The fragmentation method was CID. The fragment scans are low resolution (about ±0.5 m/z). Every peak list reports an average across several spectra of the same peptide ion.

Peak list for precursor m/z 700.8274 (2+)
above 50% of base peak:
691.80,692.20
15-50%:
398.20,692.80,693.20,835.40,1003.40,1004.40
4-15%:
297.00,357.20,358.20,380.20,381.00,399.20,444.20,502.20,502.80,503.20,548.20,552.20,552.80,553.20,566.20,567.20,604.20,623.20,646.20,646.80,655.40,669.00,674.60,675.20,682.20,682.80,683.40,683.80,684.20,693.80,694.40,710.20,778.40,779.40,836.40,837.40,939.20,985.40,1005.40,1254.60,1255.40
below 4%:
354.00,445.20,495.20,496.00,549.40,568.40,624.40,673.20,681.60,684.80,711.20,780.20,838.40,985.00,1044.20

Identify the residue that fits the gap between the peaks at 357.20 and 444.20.
The residue matching the gap of 87.00 is serine (S), residue mass 87.03.

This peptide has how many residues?
Number of residues: 14.

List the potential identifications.
  Q(-17.03)GQTPAGSSC(+57.02)SPIK	99%

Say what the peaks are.
297.00 b3, 357.20 y3, 380.20 b4-H2O, 381.00 b4-NH3, 398.20 b4, 399.20 b4 iso1, 444.20 y4, 445.20 y4 iso1, 495.20 b5, 502.20 y10(2+), 548.20 b6-H2O, 552.80 y11(2+), 566.20 b6, 567.20 b6 iso1, 604.20 y5, 623.20 b7, 673.20 y6-H2O, 691.80 p-H2O(2+), 710.20 b8, 778.40 y7, 835.40 y8, 836.40 y8 iso1, 985.40 y10-H2O, 1003.40 y10, 1004.40 y10 iso1, 1254.60 b13, 1255.40 b13 iso1

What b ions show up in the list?
b3, b4, b5, b6, b7, b8 and b13.

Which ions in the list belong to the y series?
y3, y4, y5, y7, y8, y10 and y11.

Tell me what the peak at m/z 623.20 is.
The peak at m/z 623.20 is assigned to b7, which represents the first 7 residues (QGQTPAG), charge 1+.